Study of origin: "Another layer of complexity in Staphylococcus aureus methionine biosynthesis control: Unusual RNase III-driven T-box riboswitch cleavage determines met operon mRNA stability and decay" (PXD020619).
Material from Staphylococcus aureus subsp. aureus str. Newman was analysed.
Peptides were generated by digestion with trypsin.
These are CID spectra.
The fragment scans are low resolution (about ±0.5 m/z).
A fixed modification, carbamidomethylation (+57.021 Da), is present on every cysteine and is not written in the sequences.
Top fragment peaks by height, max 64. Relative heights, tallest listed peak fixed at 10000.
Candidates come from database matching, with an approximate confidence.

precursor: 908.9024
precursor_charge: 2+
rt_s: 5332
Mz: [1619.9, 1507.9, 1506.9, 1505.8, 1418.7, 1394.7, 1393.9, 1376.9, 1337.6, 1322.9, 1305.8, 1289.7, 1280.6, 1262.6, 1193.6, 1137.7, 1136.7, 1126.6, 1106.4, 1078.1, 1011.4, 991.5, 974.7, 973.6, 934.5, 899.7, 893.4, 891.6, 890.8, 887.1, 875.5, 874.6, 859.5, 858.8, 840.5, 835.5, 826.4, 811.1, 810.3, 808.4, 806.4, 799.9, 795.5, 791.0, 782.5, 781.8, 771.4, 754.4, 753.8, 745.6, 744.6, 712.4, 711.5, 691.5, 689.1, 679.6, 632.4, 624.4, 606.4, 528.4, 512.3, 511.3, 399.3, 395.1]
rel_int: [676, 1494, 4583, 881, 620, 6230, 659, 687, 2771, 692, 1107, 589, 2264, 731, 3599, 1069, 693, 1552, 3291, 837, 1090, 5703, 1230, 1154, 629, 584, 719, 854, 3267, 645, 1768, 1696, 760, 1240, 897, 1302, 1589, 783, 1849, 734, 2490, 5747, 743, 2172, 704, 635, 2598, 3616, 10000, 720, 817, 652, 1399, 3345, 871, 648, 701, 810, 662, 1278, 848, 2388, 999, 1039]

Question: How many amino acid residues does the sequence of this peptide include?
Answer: Number of residues: 17.

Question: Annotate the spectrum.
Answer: 1394.7 [y13], 799.9 [y15^2], 991.5 [y8], 1193.6 [y10], 691.5 [y5], 1106.4 [y9], 1337.6 [y12], 771.4 [y14^2], 806.4 [y6], 511.3 [y4-17], 1280.6 [y11], 791.0 [y15-18^2], 826.4 [b9], 1126.6 [b12], 835.5 [y16^2], 528.4 [y4], 973.6 [y8-18], 1011.4 [b11], 399.3 [y3], 689.1 [y13-18^2], 512.3 [y4-17 isotope], 624.4 [b7], 808.4 [b9-18], 1262.6 [y11-18], 606.4 [b7-18], 934.5 [y7], 1418.7 [b14], 1289.7 [b13]

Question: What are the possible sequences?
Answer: FAGFGGSSDGQDYETIR[+10.0083]
Confidence: 0.99
Close rivals: none found

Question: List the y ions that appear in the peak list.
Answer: y3, y4, y5, y6, y7, y8, y9, y10, y11, y12, y13, y14, y15 and y16.

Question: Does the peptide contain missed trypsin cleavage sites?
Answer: Missed sites: 0.

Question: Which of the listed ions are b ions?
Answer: b7, b9, b11, b12, b13 and b14.